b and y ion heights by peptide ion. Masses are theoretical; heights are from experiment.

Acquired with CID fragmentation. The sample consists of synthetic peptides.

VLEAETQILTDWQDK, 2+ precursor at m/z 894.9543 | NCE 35
792.35;1.00 [y_6]
905.44;0.71 [y_7]
691.30;0.60 [y_5]
1018.52;0.49 [y_8]
997.56;0.46 [b_9]
576.28;0.36 [y_4]
884.47;0.34 [b_8]
1247.63;0.34 [y_10]
771.39;0.24 [b_7]
1146.58;0.21 [y_9]
1098.60;0.19 [b_10]
1213.63;0.16 [b_11]
788.88;0.13 [y_13²⁺]
1376.67;0.12 [y_11]
1447.71;0.12 [y_12]
1399.71;0.11 [b_12]
390.20;0.09 [y_3]
542.28;0.09 [b_5]
643.33;0.07 [b_6]
1527.77;0.07 [b_13]
413.24;0.06 [b_4]
1576.75;0.05 [y_13]
342.20;0.04 [b_3]
1642.80;0.04 [b_14]
262.14;0.03 [y_2]
845.42;0.03 [y_14²⁺]
624.32;0.02 [y_10²⁺]
724.36;0.01 [y_12²⁺]

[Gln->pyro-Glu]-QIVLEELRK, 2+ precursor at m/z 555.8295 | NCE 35
674.38;1.00 [y_5]
545.34;0.74 [y_4]
394.24;0.58 [y_6²⁺]
787.47;0.46 [y_6]
443.77;0.45 [y_7²⁺]
324.19;0.38 [b_3]
416.30;0.35 [y_3]
964.55;0.20 [b_8]
437.28;0.18 [b_4]
303.21;0.09 [y_2]
566.32;0.04 [b_5]
337.70;0.03 [y_5²⁺]
695.36;0.03 [b_6]
886.54;0.03 [y_7]
225.12;0.01 [b_2]

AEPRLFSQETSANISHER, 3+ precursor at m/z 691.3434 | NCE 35
528.25;1.00 [y_4]
755.38;0.69 [y_6]
936.47;0.64 [y_16²⁺]
679.82;0.56 [y_12²⁺]
913.45;0.56 [y_8]
826.42;0.39 [y_7]
641.34;0.36 [y_5]
529.77;0.31 [b_9²⁺]
1014.50;0.31 [y_9]
772.89;0.28 [b_14²⁺]
714.39;0.25 [b_6]
441.22;0.22 [y_3]
507.75;0.22 [y_9²⁺]
659.33;0.22 [b_12²⁺]
949.46;0.22 [b_17²⁺]
1058.53;0.22 [b_9]
801.43;0.19 [b_7]
304.16;0.17 [y_2]
929.48;0.14 [b_8]
1143.54;0.14 [y_10]
413.71;0.11 [y_7²⁺]
457.23;0.11 [y_8²⁺]
465.25;0.11 [b_8²⁺]
580.29;0.11 [b_10²⁺]
623.81;0.11 [b_11²⁺]
884.93;0.11 [b_16²⁺]
1159.57;0.11 [b_10]
378.19;0.08 [y_6²⁺]
572.27;0.08 [y_10²⁺]
716.35;0.08 [b_13²⁺]
816.40;0.08 [b_15²⁺]
1317.64;0.08 [b_12]
201.09;0.06 [b_2]
454.24;0.06 [b_4]
567.32;0.06 [b_5]
1246.61;0.06 [b_11]
1431.69;0.06 [b_13]
264.63;0.03 [y_4²⁺]
284.17;0.03 [b_5²⁺]
298.14;0.03 [b_3]
401.22;0.03 [b_7²⁺]
809.89;0.03 [y_14²⁺]
887.95;0.03 [y_15²⁺]

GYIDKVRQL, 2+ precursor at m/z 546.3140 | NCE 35
758.45;1.00 [y_6]
515.33;0.88 [y_4]
436.27;0.84 [y_7²⁺]
643.42;0.72 [y_5]
416.26;0.63 [y_3]
480.77;0.52 [b_8²⁺]
221.09;0.28 [b_2]
379.73;0.27 [y_6²⁺]
871.54;0.24 [y_7]
676.37;0.21 [b_6]
322.22;0.17 [y_5²⁺]
832.47;0.17 [b_7]
449.20;0.16 [b_4]
517.80;0.15 [y_8²⁺]
334.18;0.11 [b_3]
289.15;0.06 [b_5²⁺]
577.30;0.04 [b_5]
260.16;0.03 [y_2]

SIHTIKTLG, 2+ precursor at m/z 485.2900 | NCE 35
385.23;1.00 [y_7²⁺]
447.77;0.26 [b_8²⁺]
632.40;0.20 [y_6]
439.23;0.16 [b_4]
338.18;0.14 [b_3]
418.27;0.07 [y_4]
531.35;0.07 [y_5]
769.46;0.07 [y_7]
552.31;0.05 [b_5]
680.41;0.05 [b_6]
781.46;0.03 [b_7]
189.12;0.02 [y_2]
201.12;0.02 [b_2]
290.17;0.02 [y_3]
391.23;0.02 [b_7²⁺]
441.77;0.02 [y_8²⁺]
340.71;0.01 [b_6²⁺]

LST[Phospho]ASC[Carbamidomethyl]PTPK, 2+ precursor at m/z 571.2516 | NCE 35
689.33;1.00 [y_6]
760.37;0.45 [y_7]
602.30;0.43 [y_5]
442.27;0.39 [y_4]
941.38;0.32 [y_8]
244.17;0.23 [y_2]
382.14;0.17 [b_3]
201.12;0.16 [b_2]
540.21;0.16 [b_5]
453.17;0.14 [b_4]
514.71;0.13 [y_9²⁺]
471.19;0.09 [y_8²⁺]
1028.41;0.09 [y_9]
898.34;0.07 [b_8]
345.21;0.06 [y_3]
700.24;0.05 [b_6]
380.69;0.01 [y_7²⁺]

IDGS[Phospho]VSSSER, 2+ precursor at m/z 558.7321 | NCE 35
565.26;1.00 [y_5]
888.35;0.51 [y_8]
478.23;0.34 [y_4]
664.33;0.26 [y_6]
229.12;0.24 [b_2]
1003.37;0.18 [y_9]
391.19;0.14 [y_3]
286.14;0.09 [b_3]
453.14;0.09 [b_4]
502.19;0.09 [y_9²⁺]
444.68;0.07 [y_8²⁺]
304.16;0.06 [y_2]
831.32;0.06 [y_7]
175.12;0.05 [y_1]
552.21;0.02 [b_5]
639.24;0.02 [b_6]
942.35;0.02 [b_9]
726.27;0.01 [b_7]

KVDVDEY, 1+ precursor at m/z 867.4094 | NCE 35
557.29;1.00 [b_5]
686.34;0.97 [b_6]
442.27;0.37 [b_4]
343.20;0.19 [b_3]
640.25;0.12 [y_5]
739.31;0.08 [y_6]
426.15;0.07 [y_3]
525.22;0.05 [y_4]
311.12;0.04 [y_2]

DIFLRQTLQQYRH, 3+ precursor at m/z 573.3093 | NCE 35
745.40;1.00 [y_11²⁺]
781.93;0.29 [b_12²⁺]
731.36;0.21 [y_5]
603.30;0.17 [y_4]
615.33;0.14 [y_9²⁺]
671.87;0.14 [y_10²⁺]
475.24;0.08 [y_3]
437.74;0.06 [b_7²⁺]
874.48;0.06 [b_7]
229.12;0.05 [b_2]
987.56;0.05 [b_8]
366.18;0.04 [y_5²⁺]
494.28;0.04 [b_8²⁺]
773.43;0.04 [b_6]
376.19;0.03 [b_3]
558.31;0.03 [b_9²⁺]
312.18;0.02 [y_2]
422.72;0.02 [y_6²⁺]
473.25;0.02 [y_7²⁺]
489.27;0.02 [b_4]
537.28;0.02 [y_8²⁺]
622.34;0.02 [b_10²⁺]
645.37;0.02 [b_5]
844.44;0.02 [y_6]
1115.62;0.01 [b_9]

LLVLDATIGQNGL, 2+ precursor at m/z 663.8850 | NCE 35
488.25;1.00 [y_5]
839.52;0.90 [b_8]
625.39;0.49 [b_6]
702.38;0.44 [y_7]
601.33;0.34 [y_6]
726.44;0.34 [b_7]
888.44;0.30 [y_9]
554.35;0.24 [b_5]
773.42;0.23 [y_8]
1001.53;0.19 [y_10]
1024.60;0.19 [b_10]
326.24;0.15 [b_3]
439.33;0.14 [b_4]
303.17;0.10 [y_3]
1138.65;0.09 [b_11]
1195.67;0.08 [b_12]
896.55;0.07 [b_9]
227.18;0.06 [b_2]
431.22;0.05 [y_4]
1100.59;0.03 [y_11]

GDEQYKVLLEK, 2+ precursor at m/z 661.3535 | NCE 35
575.33;1.00 [y_9²⁺]
502.32;0.56 [y_4]
892.55;0.41 [y_7]
729.49;0.33 [y_6]
1046.55;0.29 [b_9]
601.39;0.26 [y_5]
1175.59;0.26 [b_10]
933.47;0.22 [b_8]
820.38;0.20 [b_7]
389.24;0.15 [y_3]
593.22;0.13 [b_5]
276.16;0.10 [y_2]
510.81;0.10 [y_8²⁺]
1020.61;0.09 [y_8]
632.84;0.06 [y_10²⁺]
430.16;0.04 [b_4]
302.10;0.03 [b_3]
446.78;0.02 [y_7²⁺]
721.32;0.02 [b_6]
1149.65;0.02 [y_9]
301.20;0.01 [y_5²⁺]
467.24;0.01 [b_8²⁺]

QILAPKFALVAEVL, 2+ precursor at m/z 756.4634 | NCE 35
641.38;1.00 [b_12²⁺]
690.92;0.48 [b_13²⁺]
1081.68;0.12 [b_10]
426.27;0.07 [b_4]
643.40;0.07 [y_6]
1086.66;0.07 [y_10]
576.86;0.06 [b_11²⁺]
1281.76;0.06 [b_12]
1152.71;0.05 [b_11]
431.25;0.03 [y_4]
541.34;0.03 [b_10²⁺]
982.61;0.03 [b_9]
1157.69;0.03 [y_11]
1270.78;0.03 [y_12]
355.23;0.02 [b_3]
869.52;0.02 [b_8]
231.17;0.01 [y_2]
242.15;0.01 [b_2]
530.32;0.01 [y_5]